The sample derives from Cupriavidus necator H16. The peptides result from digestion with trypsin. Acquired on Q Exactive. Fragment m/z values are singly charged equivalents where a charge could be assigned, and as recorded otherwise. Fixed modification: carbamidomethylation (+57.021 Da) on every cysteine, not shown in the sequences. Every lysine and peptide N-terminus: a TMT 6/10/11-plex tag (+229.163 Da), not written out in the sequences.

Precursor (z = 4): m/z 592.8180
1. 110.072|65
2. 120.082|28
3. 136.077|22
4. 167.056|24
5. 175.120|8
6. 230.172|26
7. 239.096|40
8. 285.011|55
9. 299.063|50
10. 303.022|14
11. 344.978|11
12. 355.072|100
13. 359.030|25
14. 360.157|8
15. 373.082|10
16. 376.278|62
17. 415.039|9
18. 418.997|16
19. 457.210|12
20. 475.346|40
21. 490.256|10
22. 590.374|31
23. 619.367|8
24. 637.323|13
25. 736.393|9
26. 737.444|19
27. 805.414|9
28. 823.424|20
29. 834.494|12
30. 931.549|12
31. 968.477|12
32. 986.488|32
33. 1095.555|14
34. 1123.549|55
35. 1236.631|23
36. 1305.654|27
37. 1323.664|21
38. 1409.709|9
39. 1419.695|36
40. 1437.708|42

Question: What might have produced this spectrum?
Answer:
1) MEFVSYHLSNPPFDVK	0.99

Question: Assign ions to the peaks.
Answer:
ion	m/z
immonium H	110.072
immonium F	120.082
immonium Y	136.077
intact tag	230.172
int. PFD	360.157
y1	376.278
int. PPFD	457.210
y2	475.346
b2	490.256
y3	590.374
b3	637.323
b4	736.393
y4	737.444
b5-H2O	805.414
b5	823.424
y5	834.494
y6	931.549
b6-H2O	968.477
b6	986.488
a7	1095.555
b7	1123.549
b8	1236.631
b9-H2O	1305.654
b9	1323.664
a10	1409.709
b10-H2O	1419.695
b10	1437.708

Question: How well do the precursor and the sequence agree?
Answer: The theoretical value, m/z 592.8157, yields a relative error of +3.8 ppm.